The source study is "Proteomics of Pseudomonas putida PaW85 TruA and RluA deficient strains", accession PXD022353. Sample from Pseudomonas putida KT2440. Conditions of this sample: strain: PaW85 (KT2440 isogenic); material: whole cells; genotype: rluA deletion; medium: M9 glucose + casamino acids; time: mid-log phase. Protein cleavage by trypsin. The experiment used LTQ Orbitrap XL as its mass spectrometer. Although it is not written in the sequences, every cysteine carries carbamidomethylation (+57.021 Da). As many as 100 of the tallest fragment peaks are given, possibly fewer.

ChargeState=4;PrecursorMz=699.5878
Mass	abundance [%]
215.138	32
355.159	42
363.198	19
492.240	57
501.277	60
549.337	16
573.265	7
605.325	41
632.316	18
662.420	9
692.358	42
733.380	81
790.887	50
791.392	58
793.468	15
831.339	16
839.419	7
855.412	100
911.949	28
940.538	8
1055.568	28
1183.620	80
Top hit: AAPEQFAEELEDVRWGQFSLETSR
Posterior probability: 90%
Runners-up: none close
Formula: C123H183N33O42
Theoretical neutral mass: 2794.3198 Da
Error: +0.8 ppm
Share of listed intensity explained: 65%
Cleavages seen: 9 of 23
Protein: Thiamine triphosphatase (ygiF, Q88CJ4)
Order not fixed by the main ion series: A1-E9, V13-Q17, T22-R24
Peak labels: 355.159 [int PEQ]; 363.198 [y3]; 492.240 [y4]; 573.265 [int PEQFA]; 605.325 [y5]; 692.358 [y6]; 733.380 [y12^2+]; 790.887 [y13^2+]; 791.392 [y13^2+ isotope]; 839.419 [y7]; 855.412 [y14^2+]; 911.949 [y15^2+]